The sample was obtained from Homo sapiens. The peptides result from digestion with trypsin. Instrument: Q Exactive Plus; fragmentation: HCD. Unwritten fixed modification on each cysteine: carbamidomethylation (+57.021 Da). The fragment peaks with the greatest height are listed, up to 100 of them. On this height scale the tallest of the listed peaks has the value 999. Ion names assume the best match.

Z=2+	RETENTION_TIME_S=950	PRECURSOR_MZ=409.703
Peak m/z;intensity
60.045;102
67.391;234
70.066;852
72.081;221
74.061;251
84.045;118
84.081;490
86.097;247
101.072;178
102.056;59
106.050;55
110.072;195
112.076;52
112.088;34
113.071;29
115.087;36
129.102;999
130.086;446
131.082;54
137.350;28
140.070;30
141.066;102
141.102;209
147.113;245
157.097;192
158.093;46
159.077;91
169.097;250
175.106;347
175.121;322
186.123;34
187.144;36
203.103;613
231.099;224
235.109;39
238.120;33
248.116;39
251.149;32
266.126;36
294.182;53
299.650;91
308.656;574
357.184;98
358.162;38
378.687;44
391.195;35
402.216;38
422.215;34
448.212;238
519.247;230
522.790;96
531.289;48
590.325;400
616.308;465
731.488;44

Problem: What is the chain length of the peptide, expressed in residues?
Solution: 8 residues.

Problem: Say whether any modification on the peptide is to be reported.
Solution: No modifications to list.

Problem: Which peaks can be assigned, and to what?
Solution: 60.05 = imm(S) | 70.07 = imm(P) | 74.06 = a1 | 84.05 = imm(E-H2O) | 102.06 = imm(E) | 112.09 = imm(R-NH3) | 158.09 = y1-NH3 | 175.11 = a2 | 175.12 = y1 | 203.10 = b2 | 299.65 = y6-H2O++ | 308.66 = y6++ | 448.21 = y4 | 519.25 = y5 | 616.31 = y6

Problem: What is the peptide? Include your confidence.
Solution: TTPASGER
Probability correct: 95%

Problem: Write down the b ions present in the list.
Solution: b2.